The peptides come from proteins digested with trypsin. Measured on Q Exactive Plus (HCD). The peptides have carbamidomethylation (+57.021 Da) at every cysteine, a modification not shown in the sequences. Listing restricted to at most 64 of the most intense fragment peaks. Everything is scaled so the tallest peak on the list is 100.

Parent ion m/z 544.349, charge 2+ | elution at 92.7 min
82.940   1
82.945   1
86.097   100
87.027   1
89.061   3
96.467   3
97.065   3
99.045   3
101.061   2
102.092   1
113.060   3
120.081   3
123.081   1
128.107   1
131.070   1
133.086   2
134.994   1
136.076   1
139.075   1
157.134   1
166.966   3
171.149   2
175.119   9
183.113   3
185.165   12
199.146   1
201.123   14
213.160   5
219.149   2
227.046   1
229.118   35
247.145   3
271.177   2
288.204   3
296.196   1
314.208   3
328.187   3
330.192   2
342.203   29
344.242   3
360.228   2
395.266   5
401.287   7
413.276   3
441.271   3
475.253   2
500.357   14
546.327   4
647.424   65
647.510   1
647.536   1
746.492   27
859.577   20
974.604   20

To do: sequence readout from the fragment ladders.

For precursor m/z 544.349 and charge 2+: neutral mass 1086.683 Da.

y series, read from the C-terminus, beginning at water plus a proton (19.018):
y1 175.119: +156.101 = R
y2 288.204: +113.085 = L/I
y3 401.287: +113.083 = L/I
y4 500.357: +99.070 = V
y5 647.424: +147.067 = F
y6 746.492: +99.068 = V
y7 859.577: +113.085 = L/I
y8 974.604: +115.027 = D
Interval from the last y ion to the full peptide (MH+): 113.09 = L/I

b ions: N-terminus first, starting mass one proton (1.007):
b2 229.118: +228.111 = a gap (could be D + L/I, or E + V, or M + P, in either order)
b3 342.203: +113.085 = L/I
b4 441.271: +99.068 = V

With a calculated mass of 1086.680 Da, IDLVFVLIR is the matched peptide. The mass differences alone cannot distinguish L from I.

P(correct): 99%
Peak annotations: 86.097 L/I immonium, 647.424 y5, 229.118 b2, 342.203 b3, 746.492 y6, 859.577 y7, 974.604 y8, 500.357 y4, 201.123 a2, 185.165 internal LV-CO, 175.119 y1, 401.287 y3, 213.160 internal LV, 288.204 y2, 413.276 a4, 328.187 internal DLV, 247.145 internal VF, 314.208 a3, 120.081 F immonium, 441.271 b4, 360.228 internal LVF, 271.177 y2-NH3, 219.149 internal VF-CO, 475.253 internal DLVF